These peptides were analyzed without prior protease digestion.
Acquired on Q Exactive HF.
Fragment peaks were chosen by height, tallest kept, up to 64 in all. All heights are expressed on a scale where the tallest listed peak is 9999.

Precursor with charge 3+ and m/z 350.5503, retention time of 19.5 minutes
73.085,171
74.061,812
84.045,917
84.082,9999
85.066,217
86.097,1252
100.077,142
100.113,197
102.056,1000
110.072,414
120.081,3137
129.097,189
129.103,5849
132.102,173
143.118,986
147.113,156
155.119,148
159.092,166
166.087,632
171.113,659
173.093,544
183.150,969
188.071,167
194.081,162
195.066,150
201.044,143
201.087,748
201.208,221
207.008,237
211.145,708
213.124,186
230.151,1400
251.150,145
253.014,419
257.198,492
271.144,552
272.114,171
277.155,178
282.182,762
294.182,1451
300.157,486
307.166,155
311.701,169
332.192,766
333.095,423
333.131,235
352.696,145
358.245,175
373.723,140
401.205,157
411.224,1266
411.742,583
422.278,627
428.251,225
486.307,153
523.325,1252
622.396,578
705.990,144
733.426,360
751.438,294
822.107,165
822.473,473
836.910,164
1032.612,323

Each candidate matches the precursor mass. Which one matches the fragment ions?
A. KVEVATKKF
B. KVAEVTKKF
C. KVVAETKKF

Answer: B
Ion types: b and y; matched: 6 for A, 10 for B and 6 for C.

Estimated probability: 99%
Fragment assignments: 74.061 -> immonium T | 84.045 -> immonium E-H2O | 84.082 -> immonium K-NH3 | 102.056 -> immonium E | 120.081 -> immonium F | 166.087 -> y1 | 211.145 -> b2-NH3 | 251.150 -> y6^3 | 277.155 -> y2-NH3 | 282.182 -> b3-NH3 | 294.182 -> y2 | 300.157 -> int VAE | 311.701 -> y5^2 | 358.245 -> int TKK | 401.205 -> int AEVT | 411.224 -> b4-NH3 | 411.742 -> y7^2 | 422.278 -> y3 | 428.251 -> b4 | 523.325 -> y4 | 622.396 -> y5 | 733.426 -> y6-H2O | 751.438 -> y6 | 822.473 -> y7